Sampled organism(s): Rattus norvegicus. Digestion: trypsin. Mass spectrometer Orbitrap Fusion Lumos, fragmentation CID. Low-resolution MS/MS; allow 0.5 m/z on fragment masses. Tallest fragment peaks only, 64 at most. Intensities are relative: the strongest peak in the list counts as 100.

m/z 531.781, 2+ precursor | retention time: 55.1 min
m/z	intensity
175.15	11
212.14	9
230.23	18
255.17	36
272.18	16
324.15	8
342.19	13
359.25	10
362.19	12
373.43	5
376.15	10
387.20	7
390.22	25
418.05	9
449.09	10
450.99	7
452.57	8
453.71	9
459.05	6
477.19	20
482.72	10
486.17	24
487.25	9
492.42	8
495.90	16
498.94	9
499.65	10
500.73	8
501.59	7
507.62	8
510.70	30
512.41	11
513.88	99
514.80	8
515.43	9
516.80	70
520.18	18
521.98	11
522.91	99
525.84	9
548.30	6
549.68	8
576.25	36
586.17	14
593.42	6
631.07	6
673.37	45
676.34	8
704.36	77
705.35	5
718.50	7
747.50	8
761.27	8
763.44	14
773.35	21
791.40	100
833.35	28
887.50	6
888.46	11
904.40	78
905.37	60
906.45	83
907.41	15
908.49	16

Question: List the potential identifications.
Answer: (tmt)-C(cam)SVQSPR
Chance of being right: 99%

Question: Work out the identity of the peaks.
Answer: 175.15 [y1]; 255.17 [y2-NH3]; 272.18 [y2]; 342.19 [y3-NH3]; 359.25 [y3]; 362.19 [a1]; 390.22 [b1]; 477.19 [b2]; 487.25 [y4]; 522.91 [parent-H2O^2+]; 548.30 [a3]; 576.25 [b3]; 673.37 [y6]; 676.34 [a4]; 704.36 [b4]; 705.35 [b4 M+1]; 763.44 [a5]; 773.35 [b5-H2O]; 791.40 [b5]; 888.46 [b6]